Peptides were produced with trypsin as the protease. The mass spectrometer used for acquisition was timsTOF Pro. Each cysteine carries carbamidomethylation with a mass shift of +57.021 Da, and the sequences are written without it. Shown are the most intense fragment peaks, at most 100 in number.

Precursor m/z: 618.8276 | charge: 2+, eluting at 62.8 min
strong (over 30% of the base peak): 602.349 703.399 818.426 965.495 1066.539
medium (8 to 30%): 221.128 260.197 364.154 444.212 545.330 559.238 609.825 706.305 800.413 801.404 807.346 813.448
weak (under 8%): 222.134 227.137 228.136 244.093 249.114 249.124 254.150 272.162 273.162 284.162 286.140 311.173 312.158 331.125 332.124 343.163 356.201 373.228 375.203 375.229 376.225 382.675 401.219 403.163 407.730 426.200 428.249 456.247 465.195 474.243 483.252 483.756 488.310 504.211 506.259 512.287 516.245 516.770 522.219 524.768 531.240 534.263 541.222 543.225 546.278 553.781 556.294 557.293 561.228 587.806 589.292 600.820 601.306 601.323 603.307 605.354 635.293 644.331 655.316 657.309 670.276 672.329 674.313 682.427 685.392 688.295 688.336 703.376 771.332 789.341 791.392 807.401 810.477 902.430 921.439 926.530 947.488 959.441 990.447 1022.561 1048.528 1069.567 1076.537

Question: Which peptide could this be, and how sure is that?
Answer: GITFDTGGLDIK
Reliability: very strong

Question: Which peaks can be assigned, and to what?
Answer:
m/z 221.128: TF-CO internal
m/z 228.136: GGL internal
m/z 249.124: TF internal
m/z 254.150: b3-H2O
m/z 260.197: y2
m/z 272.162: b3
m/z 286.140: GLD internal
m/z 331.125: DTGG internal
m/z 343.163: GGLD internal
m/z 364.154: TFD internal
m/z 375.229: y3
m/z 401.219: b4-H2O
m/z 465.195: TFDT internal
m/z 474.243: y9-H2O++
m/z 483.252: y9++
m/z 488.310: y4
m/z 506.259: a5
m/z 516.245: b5-H2O
m/z 524.768: y10-H2O++
m/z 534.263: b5
m/z 545.330: y5
m/z 602.349: y6
m/z 609.825: prec-H2O++
m/z 674.313: b7-H2O
m/z 685.392: y7-H2O
m/z 703.399: y7
m/z 800.413: y8-H2O
m/z 801.404: y8-NH3
m/z 818.426: y8
m/z 947.488: y9-H2O
m/z 959.441: b10-H2O
m/z 965.495: y9
m/z 1048.528: y10-H2O
m/z 1066.539: y10